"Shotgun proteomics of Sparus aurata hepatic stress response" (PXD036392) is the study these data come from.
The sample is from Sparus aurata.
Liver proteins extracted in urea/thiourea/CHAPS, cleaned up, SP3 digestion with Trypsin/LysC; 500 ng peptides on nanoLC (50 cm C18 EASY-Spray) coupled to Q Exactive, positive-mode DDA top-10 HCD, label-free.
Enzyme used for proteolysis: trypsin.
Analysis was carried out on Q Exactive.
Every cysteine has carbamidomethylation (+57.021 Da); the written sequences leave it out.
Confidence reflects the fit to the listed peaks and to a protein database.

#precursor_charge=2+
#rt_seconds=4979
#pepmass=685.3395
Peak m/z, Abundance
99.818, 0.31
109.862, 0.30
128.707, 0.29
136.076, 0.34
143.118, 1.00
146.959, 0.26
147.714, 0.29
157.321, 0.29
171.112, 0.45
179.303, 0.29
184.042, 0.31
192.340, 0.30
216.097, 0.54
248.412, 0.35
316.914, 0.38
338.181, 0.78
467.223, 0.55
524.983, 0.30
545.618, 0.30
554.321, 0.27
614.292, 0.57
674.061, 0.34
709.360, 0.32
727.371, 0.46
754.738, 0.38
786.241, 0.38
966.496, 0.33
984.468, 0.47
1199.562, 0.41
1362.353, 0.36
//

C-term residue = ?
R, arginine.

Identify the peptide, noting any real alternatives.
GISQEQLFEYR, probability 0.99

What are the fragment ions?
[(136.076, "immonium Y"), (143.118, "a2"), (171.112, "b2"), (216.097, "SQ internal"), (338.181, "y2"), (467.223, "y3"), (614.292, "y4"), (709.360, "y5-H2O"), (727.371, "y5"), (984.468, "y7"), (1199.562, "y9")]

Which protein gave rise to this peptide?
Actinin alpha 4 (ACTN4, A0A671W9K9), residues 817 to 827.